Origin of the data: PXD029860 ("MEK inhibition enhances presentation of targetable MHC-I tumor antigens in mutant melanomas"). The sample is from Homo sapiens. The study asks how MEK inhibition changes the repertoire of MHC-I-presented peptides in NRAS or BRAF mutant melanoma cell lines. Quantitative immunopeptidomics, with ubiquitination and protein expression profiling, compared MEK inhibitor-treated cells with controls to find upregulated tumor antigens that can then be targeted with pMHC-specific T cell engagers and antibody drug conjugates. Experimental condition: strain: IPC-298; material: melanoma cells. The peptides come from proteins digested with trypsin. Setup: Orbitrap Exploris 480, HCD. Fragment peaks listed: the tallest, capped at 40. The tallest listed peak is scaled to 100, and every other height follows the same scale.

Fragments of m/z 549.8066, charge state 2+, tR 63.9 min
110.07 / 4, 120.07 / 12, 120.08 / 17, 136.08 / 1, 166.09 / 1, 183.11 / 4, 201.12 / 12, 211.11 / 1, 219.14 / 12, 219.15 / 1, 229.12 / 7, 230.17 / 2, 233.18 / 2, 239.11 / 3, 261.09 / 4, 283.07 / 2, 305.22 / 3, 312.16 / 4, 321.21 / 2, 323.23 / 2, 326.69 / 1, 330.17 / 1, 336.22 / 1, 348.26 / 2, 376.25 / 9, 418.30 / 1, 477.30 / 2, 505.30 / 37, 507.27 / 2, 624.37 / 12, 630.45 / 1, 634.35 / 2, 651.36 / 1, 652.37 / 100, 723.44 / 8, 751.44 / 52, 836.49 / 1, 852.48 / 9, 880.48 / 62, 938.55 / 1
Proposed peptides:
* [TMTpro]-AEFVEVT: 99%
Formula: C44[13C]7H80N8[15N]2O16; Error: +5.2 ppm; Intensity explained: 90%; Bond coverage: 6 of 6; From protein: Albumin (ALB, P02769); Residues: 249-255; Organism: Bos taurus; Observed mass: 1097.599 Da; Specificity: one end was not made by the enzyme
Fragment matches:
b(3)+	652.37
b(5)+	880.48
b(4)+	751.44
b(2)+	505.30
imm F	120.08
y(1)+	120.07
y(2)-H2O+	201.12
y(2)+	219.14
a(3)+	624.37
b(1)+	376.25
a(5)+	852.48
a(4)+	723.44
VE internal	229.12
tag ion	305.22
a(2)+	477.30
a(1)+	348.26
b(3)-H2O+	634.35
VE-H2O internal	211.11
y(3)-H2O+	330.17